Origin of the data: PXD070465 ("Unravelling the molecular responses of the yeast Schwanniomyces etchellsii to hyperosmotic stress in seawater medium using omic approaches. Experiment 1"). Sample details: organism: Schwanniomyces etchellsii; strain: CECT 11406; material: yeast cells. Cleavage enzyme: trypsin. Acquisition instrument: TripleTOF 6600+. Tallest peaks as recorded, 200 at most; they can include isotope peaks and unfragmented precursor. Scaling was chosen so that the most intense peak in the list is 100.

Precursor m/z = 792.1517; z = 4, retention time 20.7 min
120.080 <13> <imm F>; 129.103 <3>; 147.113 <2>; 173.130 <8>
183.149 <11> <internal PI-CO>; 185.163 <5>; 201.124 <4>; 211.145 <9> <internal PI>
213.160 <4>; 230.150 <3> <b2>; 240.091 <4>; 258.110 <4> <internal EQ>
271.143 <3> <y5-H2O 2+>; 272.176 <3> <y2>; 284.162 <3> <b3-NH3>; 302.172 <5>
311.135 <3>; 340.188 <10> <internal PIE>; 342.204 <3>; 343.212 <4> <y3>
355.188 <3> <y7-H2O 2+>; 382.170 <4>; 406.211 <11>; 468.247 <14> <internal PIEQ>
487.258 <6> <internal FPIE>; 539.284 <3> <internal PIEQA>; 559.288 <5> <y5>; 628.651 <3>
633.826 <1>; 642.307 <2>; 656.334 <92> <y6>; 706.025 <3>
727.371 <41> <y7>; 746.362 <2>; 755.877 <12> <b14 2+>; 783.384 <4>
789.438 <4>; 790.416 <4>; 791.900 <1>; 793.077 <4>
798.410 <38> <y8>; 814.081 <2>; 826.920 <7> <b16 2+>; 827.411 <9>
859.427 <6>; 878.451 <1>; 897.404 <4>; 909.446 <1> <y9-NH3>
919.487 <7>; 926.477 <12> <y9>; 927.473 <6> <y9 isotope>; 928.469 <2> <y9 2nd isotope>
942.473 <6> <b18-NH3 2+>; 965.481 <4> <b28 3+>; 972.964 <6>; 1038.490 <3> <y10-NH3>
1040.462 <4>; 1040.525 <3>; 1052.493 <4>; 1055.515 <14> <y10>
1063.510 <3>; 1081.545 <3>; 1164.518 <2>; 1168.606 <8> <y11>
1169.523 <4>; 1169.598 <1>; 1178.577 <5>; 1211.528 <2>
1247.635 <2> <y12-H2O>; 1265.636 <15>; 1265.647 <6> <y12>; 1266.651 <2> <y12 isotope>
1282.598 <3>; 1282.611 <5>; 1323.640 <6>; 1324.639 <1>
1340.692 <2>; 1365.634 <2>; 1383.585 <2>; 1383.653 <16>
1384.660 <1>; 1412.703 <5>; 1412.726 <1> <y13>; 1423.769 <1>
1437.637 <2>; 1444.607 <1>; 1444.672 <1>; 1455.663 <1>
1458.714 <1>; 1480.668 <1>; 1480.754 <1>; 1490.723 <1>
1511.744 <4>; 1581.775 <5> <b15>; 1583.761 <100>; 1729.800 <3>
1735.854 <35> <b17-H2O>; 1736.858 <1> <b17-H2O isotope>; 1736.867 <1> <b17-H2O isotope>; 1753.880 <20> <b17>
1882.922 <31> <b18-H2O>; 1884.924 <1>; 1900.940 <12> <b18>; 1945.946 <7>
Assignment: TKASEATQHEQISVAATFPIEQAAPESAPR
Certainty: very strong
Chemical formula: C136H217N39O48 | Precursor error: +1.2 ppm | Intensity explained: 58% | Bonds covered: 15 of 29 | Residues the ladder does not order: T1-K2, A3-V14, E26-S27, P29-R30
Looks chimeric with: SITLEDKFEDMGAK (2+), giving 147.113 = y1, 201.124 = b2, 302.172 = b3, 406.211 = y4, 1169.523 = y10, 1282.598 = y11, 1383.653 = y12